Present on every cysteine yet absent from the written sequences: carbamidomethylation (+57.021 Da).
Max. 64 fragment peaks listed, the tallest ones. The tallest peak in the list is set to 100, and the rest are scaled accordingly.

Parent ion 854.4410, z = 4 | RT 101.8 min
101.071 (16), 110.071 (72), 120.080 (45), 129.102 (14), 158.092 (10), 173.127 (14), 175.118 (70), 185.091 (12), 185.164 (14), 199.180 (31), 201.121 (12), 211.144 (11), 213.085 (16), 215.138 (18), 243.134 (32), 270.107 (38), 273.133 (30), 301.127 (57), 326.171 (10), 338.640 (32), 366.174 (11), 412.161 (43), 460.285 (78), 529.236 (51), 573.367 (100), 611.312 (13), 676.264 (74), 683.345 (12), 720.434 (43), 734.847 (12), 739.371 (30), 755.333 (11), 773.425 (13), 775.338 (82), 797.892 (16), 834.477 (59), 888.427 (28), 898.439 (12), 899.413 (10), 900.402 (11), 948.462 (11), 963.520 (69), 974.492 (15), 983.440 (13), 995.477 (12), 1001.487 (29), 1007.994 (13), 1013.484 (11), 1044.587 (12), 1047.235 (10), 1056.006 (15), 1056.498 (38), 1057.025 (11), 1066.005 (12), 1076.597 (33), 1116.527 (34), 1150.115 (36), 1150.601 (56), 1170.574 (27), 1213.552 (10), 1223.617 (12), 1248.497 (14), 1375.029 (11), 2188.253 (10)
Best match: HYEVM(+15.99)VILDPDLEERSVSPLIENFLSVVR
Probability correct: 90%
Other possibilities: n/a
Modified residues: oxidation on M5; Calculated mass: 3413.7541 Da; Mass error: -5.6 ppm; Intensity explained: 69%; Bond coverage: 13 of 28; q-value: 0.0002; Protein: Small ribosomal subunit protein bS6 (rpsF, Q9X8U2); Location: 3-31; Neutral mass: 3413.735 Da; Order not fixed by the main ion series: H1-Y2, E3-V4, L8-D9, P10-L20, S26-V28
Fragment matches: 175.118 y1; 460.285 y4; 573.367 y5; 720.434 y6; 834.477 y7; 963.520 y8; 1076.597 y9; 1150.115 y20++; 301.127 b2; 529.236 b4; 676.264 b5; 338.640 b5++; 775.338 b6; 888.427 b7; 1116.527 b9; 158.092 y1-NH3; 412.161 b3-H2O; 1056.006 b18-H2O++; 1056.498 b18-NH3++; 273.133 a2; 173.127 int(LS-CO); 185.091 int(SP); 201.121 int(LS); 211.144 int(PL); 213.085 int(DP); 215.138 int(LE-CO); 243.134 int(LE); 326.171 int(LDP); 110.071 immonium H; 120.080 immonium F
Looks chimeric with: DIHPEYVETQVSCTCGASFTTR [z=3] - 366.174 b3; 611.312 y5; 739.371 y7; 755.333 b6; 983.440 b8

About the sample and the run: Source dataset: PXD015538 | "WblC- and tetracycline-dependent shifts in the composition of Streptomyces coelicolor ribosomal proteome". Derived from Streptomyces coelicolor A3(2). The study tests whether the antibiotic-responsive transcription factor WblC (WhiB7) changes the protein composition of ribosomes during tetracycline stress in Streptomyces coelicolor. 70S ribosome fractions from untreated wild type, tetracycline-treated wild type and tetracycline-treated ΔwblC cells were compared by label-free quantitative proteomics. The proteins were cleaved with trypsin. Fragment spectra were generated by HCD and measured on Q Exactive.